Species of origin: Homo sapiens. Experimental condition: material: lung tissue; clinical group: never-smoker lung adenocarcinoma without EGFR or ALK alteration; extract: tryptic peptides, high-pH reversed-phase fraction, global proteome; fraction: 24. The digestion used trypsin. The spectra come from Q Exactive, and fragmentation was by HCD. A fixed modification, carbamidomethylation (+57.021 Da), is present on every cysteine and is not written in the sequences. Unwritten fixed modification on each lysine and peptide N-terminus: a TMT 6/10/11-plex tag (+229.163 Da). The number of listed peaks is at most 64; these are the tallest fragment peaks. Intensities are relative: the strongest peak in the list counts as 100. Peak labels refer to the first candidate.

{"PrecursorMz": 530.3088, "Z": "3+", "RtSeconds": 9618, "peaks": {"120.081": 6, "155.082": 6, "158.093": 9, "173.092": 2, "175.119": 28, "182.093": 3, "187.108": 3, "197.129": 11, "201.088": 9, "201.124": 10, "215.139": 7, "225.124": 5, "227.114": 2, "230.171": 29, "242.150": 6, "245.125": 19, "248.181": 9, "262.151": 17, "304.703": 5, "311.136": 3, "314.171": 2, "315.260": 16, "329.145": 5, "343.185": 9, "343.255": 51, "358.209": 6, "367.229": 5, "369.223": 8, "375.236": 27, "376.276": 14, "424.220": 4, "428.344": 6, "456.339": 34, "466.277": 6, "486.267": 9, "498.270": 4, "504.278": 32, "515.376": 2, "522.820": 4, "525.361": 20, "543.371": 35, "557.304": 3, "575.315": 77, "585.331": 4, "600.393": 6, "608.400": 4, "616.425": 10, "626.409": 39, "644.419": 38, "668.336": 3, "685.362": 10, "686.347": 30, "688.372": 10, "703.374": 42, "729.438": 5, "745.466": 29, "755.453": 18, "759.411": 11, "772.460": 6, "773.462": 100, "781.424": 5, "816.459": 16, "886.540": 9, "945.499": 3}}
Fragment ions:
y1 +R: 175.119
y2 +S: 262.151
y3 +L: 375.236
y4 +E: 504.278
y5 +A: 575.315
y6 +Q: 703.374
y7 +L: 816.459
y8 +E: 945.499
b1 +L: 343.255
b2 +L: 456.339
b3 +S: 543.371
b4 +T: 644.419
b5 +E: 773.462
b6 +L: 886.540
y1-NH3: 158.093
y2-NH3: 245.125
y3-NH3: 358.209
y4-H2O: 486.267
y5-H2O: 557.304
y6-H2O: 685.362
y6-NH3: 686.347
y6-H2O 2+: 343.185
b3-H2O: 525.361
b4-H2O: 626.409
b5-H2O: 755.453
a1: 315.260
a2: 428.344
a3: 515.376
a4: 616.425
a5: 745.466
internal AE-CO: 173.092
internal AE: 201.088
internal LS: 201.124
internal LQ: 242.150
internal QAE-H2O: 311.136
internal AEL: 314.171
internal QAE: 329.145
tag ion: 230.171
First choice: LLSTELQAELSR, 99%
Modifications: only the fixed ones
Molecular formula: C66[13C]4H122N17[15N]O23
Calculated monoisotopic mass: 1587.9035 Da
Precursor mass error: +0.7 ppm
Matched intensity: 84%
Bonds covered: 11 of 11
Source protein: Protein canopy homolog 4 (CNPY4, Q8N129)
Protein positions: 43-54
Protein's organism: Homo sapiens
Residues whose order the peaks leave open: none